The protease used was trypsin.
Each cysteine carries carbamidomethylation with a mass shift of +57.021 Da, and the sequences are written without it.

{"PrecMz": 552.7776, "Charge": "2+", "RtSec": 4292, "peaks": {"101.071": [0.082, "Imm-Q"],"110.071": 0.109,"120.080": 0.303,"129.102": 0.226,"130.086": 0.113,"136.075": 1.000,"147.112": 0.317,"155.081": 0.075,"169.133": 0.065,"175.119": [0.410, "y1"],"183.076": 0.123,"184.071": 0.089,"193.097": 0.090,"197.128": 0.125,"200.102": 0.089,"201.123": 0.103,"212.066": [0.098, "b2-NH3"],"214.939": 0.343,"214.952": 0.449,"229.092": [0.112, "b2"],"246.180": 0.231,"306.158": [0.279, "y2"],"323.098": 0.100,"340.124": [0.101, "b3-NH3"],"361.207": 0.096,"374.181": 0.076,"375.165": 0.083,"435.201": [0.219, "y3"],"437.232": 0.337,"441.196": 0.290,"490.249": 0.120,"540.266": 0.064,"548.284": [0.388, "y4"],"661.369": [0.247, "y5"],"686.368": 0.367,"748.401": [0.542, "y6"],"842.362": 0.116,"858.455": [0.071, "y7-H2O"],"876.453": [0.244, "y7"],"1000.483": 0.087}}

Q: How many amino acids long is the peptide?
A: 9 residues.

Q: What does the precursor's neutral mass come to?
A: Result 1103.541 Da; calc: (m/z − 1.00728) × 2.

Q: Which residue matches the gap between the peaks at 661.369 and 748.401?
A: The distance between the peaks is 87.032, which fits the residue mass of serine (S), 87.032.

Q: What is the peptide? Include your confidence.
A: NNQSILEMR
Confidence: 0.99

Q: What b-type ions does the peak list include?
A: b2.

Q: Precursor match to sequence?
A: The calculated m/z comes out at 552.7769, for an error of +1.2 ppm.